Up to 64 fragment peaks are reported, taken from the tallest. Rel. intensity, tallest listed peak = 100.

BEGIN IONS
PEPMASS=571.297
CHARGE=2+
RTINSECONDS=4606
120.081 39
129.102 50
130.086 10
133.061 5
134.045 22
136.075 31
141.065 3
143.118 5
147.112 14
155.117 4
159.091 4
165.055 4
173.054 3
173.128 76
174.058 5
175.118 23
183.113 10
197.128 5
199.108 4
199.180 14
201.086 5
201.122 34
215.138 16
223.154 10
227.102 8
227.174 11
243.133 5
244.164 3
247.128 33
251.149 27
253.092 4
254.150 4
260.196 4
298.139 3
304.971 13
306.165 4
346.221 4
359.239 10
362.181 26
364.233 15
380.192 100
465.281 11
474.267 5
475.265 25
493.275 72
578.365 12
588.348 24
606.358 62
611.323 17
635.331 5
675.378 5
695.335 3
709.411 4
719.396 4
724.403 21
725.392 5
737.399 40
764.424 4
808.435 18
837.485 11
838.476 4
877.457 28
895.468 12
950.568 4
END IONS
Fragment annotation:
| m/z | ion |
|---|---|
| 134.045 | y1 +D |
| 247.128 | y2 +L |
| 243.133 | b2 +EL |
| 380.192 | b3 +H |
| 493.275 | b4 +L |
| 606.358 | b5 +L |
| 737.399 | b6 +M |
| 808.435 | b7 +A |
| 895.468 | b8 +S |
| 362.181 | b3-H2O |
| 475.265 | b4-H2O |
| 588.348 | b5-H2O |
| 719.396 | b6-H2O |
| 877.457 | b8-H2O |
| 215.138 | a2 |
| 465.281 | a4 |
| 578.365 | a5 |
| 173.128 | SL-CO internal |
| 183.113 | SL-H2O internal |
| 199.180 | LL-CO internal |
| 201.122 | SL internal |
| 223.154 | LH-CO internal |
| 227.174 | LL internal |
| 251.149 | LH internal |
| 364.233 | LHL internal |
Assignment: ELHLLMASLD [99%]
Modifications: none | Calculated monoisotopic mass: 1140.5849 Da | Explained intensity: 66% | From protein: Katanin p80 WD40 repeat-containing subunit B1 (Katnb1, Q8BG40) | Residues the ladder does not order: E1-L2

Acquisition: The sample is from Mus musculus. Peptides were produced with trypsin as the protease. Mass spectrometer Q Exactive HF, fragmentation HCD.